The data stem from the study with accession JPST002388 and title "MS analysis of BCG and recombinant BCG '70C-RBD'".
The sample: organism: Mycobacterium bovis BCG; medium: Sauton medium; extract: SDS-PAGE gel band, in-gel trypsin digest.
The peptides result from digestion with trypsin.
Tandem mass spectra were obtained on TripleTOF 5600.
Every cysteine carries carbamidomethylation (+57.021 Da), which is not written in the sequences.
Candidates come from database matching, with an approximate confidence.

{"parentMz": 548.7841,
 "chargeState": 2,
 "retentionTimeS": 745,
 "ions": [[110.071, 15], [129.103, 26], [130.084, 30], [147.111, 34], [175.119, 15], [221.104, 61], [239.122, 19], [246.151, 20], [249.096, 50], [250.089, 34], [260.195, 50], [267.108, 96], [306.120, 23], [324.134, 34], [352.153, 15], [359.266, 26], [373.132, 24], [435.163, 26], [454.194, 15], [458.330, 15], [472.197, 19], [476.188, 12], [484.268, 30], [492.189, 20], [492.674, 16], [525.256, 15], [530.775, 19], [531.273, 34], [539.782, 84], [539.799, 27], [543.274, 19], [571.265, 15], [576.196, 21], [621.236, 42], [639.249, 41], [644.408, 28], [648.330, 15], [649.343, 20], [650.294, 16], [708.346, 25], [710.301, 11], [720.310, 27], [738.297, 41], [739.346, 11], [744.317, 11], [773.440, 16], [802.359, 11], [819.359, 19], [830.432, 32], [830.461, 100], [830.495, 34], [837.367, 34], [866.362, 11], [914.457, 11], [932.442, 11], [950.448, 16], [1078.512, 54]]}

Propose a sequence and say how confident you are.
EHGEGEVVIK
Probability correct: 99%

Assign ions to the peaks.
- y1, 147.111
- y2, 260.195
- y3, 359.266
- y4, 458.330
- y6, 644.408
- y7, 773.440
- y8, 830.461
- y9++, 484.268
- b2, 267.108
- b3, 324.134
- b6, 639.249
- b7, 738.297
- b8, 837.367
- b9, 950.448
- y1-H2O, 129.103
- y1-NH3, 130.084
- b2-H2O, 249.096
- b3-H2O, 306.120
- b4-H2O, 435.163
- b5-H2O, 492.189
- b6-H2O, 621.236
- b8-H2O, 819.359
- b9-H2O, 932.442
- precursor-H2O++, 539.782
- internal GEGE, 373.132
- imm(H), 110.071